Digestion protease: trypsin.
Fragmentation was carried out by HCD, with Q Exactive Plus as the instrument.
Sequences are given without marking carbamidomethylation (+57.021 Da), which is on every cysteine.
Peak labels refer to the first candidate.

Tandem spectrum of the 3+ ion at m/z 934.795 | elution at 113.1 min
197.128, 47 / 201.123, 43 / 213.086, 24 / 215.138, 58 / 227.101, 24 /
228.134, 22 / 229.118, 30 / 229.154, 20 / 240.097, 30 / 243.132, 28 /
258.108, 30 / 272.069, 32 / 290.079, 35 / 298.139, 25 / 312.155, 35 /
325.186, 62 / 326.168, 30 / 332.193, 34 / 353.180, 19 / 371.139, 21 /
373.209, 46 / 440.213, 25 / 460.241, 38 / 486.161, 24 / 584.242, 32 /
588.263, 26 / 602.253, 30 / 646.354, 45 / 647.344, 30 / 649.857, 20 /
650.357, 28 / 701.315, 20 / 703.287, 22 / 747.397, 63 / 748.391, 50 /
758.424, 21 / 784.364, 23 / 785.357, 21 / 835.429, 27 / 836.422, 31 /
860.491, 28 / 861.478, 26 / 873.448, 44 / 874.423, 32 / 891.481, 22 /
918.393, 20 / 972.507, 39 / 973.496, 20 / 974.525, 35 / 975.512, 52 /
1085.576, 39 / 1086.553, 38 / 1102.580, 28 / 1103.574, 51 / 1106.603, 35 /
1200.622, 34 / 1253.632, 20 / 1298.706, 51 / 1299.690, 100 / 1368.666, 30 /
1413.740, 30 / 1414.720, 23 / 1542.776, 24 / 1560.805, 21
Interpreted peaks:
| m/z | ion |
|---|---|
| 332.193 | y3 |
| 646.354 | y7 |
| 747.397 | y8 |
| 860.491 | y9 |
| 975.512 | y10 |
| 1103.574 | y11 |
| 1299.690 | y13 |
| 650.357 | y13^2 |
| 1413.740 | y14 |
| 1560.805 | y15 |
| 290.079 | b2 |
| 602.253 | b5 |
| 1085.576 | y11-H2O |
| 1086.553 | y11-NH3 |
| 1542.776 | y15-H2O |
| 836.422 | y16-NH3^2 |
| 272.069 | b2-H2O |
| 371.139 | b3-H2O |
| 486.161 | b4-NH3 |
| 584.242 | b5-H2O |
| 784.364 | b7-H2O |
| 785.357 | b7-NH3 |
| 228.134 | int. AVG |
| 312.155 | int. VDP |
| 325.186 | int. PVQ |
| 440.213 | int. DPVQ |
Putative IDs:
* ECVNVTVDPVQFNPVQN[Deamidated]LTGSAVGQK selected as M+1, probability 35%
* ECVN[Deamidated]VTVDPVQFNPVQN[Deamidated]LTGSAVGQK, probability 15%
* ECVN[Deamidated]VTVDPVQFN[Deamidated]PVQNLTGSAVGQK, probability 10%
* ECVNVTVDPVQ[Deamidated]FNPVQN[Deamidated]LTGSAVGQK, probability 5%
* something else, probability 35%
Precursor neutral mass: 2801.363 Da (M+1 peak)